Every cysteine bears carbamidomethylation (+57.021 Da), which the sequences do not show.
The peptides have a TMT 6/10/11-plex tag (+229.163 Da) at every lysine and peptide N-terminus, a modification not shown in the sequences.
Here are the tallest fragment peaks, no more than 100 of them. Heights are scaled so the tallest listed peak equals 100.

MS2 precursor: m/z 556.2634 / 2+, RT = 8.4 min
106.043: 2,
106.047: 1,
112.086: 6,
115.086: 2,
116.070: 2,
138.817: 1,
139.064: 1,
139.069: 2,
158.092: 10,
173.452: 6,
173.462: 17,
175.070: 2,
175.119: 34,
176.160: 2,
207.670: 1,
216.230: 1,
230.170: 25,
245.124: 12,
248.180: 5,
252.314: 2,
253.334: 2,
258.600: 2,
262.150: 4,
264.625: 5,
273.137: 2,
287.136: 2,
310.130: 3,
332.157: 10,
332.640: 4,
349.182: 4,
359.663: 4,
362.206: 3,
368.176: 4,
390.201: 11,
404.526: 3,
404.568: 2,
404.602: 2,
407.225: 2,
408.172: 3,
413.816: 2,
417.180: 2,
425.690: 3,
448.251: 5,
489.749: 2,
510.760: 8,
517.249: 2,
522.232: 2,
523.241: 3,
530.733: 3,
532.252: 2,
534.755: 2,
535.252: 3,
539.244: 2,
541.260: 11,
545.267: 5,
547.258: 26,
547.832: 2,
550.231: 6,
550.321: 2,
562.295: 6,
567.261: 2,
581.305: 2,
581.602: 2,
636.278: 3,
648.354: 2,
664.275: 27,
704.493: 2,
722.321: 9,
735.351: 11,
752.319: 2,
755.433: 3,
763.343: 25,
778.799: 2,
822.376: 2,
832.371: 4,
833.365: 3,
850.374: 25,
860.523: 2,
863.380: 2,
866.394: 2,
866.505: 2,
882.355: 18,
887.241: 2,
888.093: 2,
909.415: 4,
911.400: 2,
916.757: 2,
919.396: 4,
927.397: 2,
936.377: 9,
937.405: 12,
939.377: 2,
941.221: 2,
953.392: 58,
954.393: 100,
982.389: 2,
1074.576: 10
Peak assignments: 112.086 -> Imm-R-NH3; 158.092 -> y1-NH3; 175.119 -> y1; 230.170 -> tag ion; 245.124 -> y2-NH3; 262.150 -> y2; 273.137 -> y5-NH3²⁺; 332.157 -> y3-NH3; 349.182 -> y3; 362.206 -> a1; 390.201 -> b1; 448.251 -> y4; 522.232 -> a2; 545.267 -> y5-NH3; 547.258 -> parent-H2O²⁺; 550.231 -> b2; 562.295 -> y5; 636.278 -> a3; 664.275 -> b3; 722.321 -> y6; 735.351 -> a4; 763.343 -> b4; 822.376 -> a5; 832.371 -> b5-H2O; 850.374 -> b5; 909.415 -> a6; 919.396 -> b6-H2O; 937.405 -> b6
Assignment: CCNVSSR (prob. 99%)
Molecular formula: C39[13C]4H75N14[15N]O15S2
Calculated monoisotopic mass: 1110.5113 Da
Error: +0.8 ppm
Bond coverage: 6 of 6
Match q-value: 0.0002
Protein's organism: Homo sapiens
Observed mass: 1110.512 Da

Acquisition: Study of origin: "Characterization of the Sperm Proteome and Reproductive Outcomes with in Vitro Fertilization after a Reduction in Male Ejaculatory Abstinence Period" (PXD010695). Taxonomy: Homo sapiens. Sample conditions: material: sperm from semen; clinical group: normal. Digestion protease: trypsin. Instrument: Orbitrap Fusion (fragmentation by HCD).